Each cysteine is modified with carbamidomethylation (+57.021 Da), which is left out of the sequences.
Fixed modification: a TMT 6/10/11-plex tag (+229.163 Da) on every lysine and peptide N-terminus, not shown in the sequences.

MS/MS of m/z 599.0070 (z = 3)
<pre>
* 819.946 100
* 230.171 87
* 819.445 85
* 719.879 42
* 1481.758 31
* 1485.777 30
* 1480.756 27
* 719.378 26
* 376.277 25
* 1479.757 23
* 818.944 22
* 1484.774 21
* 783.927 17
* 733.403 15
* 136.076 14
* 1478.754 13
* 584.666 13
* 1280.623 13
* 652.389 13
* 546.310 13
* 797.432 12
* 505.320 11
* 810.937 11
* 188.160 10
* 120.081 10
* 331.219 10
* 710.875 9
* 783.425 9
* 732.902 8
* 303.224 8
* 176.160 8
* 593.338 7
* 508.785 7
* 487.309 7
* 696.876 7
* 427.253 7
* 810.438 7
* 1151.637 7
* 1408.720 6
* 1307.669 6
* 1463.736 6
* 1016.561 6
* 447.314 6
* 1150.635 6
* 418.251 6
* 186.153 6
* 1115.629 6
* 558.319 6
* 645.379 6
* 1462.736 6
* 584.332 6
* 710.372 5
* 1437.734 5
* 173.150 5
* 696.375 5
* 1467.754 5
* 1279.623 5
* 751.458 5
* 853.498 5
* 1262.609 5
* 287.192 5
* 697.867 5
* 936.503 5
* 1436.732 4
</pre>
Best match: unknown

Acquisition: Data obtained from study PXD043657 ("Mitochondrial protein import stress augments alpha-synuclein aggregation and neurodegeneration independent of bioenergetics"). The material is from Mus musculus. The sample: material: spinal cord, Triton X-100 insoluble fraction; extract: 0.5% Triton X-100 insoluble fraction. Enzyme used for proteolysis: trypsin. Mass spectrometer: Orbitrap Fusion Lumos.